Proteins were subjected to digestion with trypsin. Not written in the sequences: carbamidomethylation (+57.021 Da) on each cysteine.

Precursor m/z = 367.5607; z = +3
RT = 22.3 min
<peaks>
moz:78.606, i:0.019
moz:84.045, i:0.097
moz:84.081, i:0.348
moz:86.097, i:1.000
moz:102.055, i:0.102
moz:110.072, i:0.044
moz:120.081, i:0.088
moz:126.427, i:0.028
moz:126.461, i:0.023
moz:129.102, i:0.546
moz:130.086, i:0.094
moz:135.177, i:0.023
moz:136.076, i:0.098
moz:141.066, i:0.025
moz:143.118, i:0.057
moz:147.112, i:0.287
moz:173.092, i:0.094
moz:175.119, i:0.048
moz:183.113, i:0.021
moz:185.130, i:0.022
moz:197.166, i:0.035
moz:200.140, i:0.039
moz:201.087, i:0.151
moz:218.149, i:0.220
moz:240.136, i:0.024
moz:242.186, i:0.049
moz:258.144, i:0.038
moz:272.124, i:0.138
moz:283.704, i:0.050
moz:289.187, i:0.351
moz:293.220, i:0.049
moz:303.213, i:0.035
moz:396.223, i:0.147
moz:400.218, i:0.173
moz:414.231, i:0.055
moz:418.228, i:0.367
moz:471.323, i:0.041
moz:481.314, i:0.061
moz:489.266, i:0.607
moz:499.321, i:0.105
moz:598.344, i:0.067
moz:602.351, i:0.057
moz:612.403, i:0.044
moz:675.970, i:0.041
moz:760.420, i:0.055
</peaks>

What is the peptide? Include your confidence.
LKVGTLAEAAK (near certain)

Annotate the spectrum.
imm L/I 86.097
y5+ 489.266
y1-H2O+ 129.102
y4+ 418.228
y3+ 289.187
imm K-NH3 84.081
y1+ 147.112
y2+ 218.149
y4-H2O+ 400.218
int AE 201.087
int AEA 272.124
b5+ 499.321
imm E 102.055
imm E-H2O 84.045
int AE-CO 173.092
y1-NH3+ 130.086
b5-H2O+ 481.314
y6+ 602.351
y8+ 760.420
b2+ 242.186
b6+ 612.403
y2-H2O+ 200.140
int VGT 258.144
int VGT-H2O 240.136
int LA 185.130

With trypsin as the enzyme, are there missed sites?
n = 1; after K2.

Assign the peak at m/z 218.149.
m/z: 218.149 | Ion: y2+ | Description: the last 2 residues (AK), charge 1+

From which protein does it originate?
Cytochrome b5 heme-binding domain-containing protein (SMACR_03116, A0A8S8ZXZ2), residues 72 to 82.

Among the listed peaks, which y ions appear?
y1, y2, y3, y4, y5, y6 and y8.